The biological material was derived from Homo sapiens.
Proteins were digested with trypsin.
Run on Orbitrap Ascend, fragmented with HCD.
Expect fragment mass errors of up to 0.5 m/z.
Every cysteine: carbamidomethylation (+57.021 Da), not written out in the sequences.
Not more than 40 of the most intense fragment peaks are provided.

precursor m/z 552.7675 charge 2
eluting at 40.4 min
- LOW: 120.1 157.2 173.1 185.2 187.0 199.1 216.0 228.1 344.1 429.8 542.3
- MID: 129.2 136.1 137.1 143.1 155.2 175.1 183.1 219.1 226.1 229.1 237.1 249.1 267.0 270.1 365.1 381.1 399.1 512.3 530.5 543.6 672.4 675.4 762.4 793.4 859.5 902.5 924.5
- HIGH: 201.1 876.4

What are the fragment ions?
155.2 = y1 +K(+8); 270.1 = y2 +D; 399.1 = y3 +E; 512.3 = y4 +L; 675.4 = y5 +Y; 762.4 = y6 +S; 876.4 = y7 +N; 229.1 = b2 +DL; 381.1 = y3-H2O; 859.5 = y7-NH3; 429.8 = y7-H2O^2+; 201.1 = a2; 543.6 = parent-H2O^2+; 136.1 = Imm-Y

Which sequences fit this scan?
#1 DLNSYLEDK(+8) (confidence 99%)

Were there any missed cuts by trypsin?
No.

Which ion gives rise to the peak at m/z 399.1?
The m/z 399.1 peak is y3, meaning the last 3 residues (EDK), charge 1+.

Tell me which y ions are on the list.
y1, y2, y3, y4, y5, y6 and y7.

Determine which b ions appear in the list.
b2.